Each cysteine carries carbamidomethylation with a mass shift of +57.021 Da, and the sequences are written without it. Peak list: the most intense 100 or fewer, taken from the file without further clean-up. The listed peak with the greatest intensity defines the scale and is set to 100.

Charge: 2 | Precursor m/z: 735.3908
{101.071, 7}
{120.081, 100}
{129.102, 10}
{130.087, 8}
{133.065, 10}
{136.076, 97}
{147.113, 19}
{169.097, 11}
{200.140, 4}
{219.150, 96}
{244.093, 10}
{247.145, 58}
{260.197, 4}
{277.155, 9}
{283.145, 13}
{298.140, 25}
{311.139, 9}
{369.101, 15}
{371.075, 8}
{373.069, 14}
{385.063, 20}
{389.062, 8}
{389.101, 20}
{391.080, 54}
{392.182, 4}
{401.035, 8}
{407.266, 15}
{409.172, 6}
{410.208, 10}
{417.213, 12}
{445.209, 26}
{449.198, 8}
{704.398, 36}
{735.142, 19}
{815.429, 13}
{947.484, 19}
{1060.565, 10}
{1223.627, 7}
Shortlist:
- VFYIDQPAEFIK, 0.99
Mods: none; Calculated mass: 1468.7602 Da; Explained intensity: 75%; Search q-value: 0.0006; Protein's organism: Equus caballus
Fragment ions:
| m/z | ion |
|---|---|
| 101.071 | Q immonium |
| 120.081 | F immonium |
| 129.102 | y1-H2O |
| 130.087 | y1-NH3 |
| 136.076 | Y immonium |
| 147.113 | y1 |
| 169.097 | internal-PA |
| 219.150 | a2 |
| 244.093 | internal-DQ |
| 247.145 | b2 |
| 260.197 | y2 |
| 277.155 | internal-YI |
| 283.145 | internal-FY-CO |
| 298.140 | internal-PAE |
| 311.139 | internal-FY |
| 392.182 | internal-YID |
| 407.266 | y3 |
| 410.208 | b3 |
| 445.209 | internal-PAEF |
| 704.398 | y6 |
| 815.429 | y7-NH3 |
| 947.484 | y8 |
| 1060.565 | y9 |
| 1223.627 | y10 |

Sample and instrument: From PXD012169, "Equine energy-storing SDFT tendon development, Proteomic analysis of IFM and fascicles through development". Biological source: Equus caballus. Sample details: material: superficial digital flexor tendon interfascicular matrix. Protease used: trypsin. The instrument used was Q Exactive.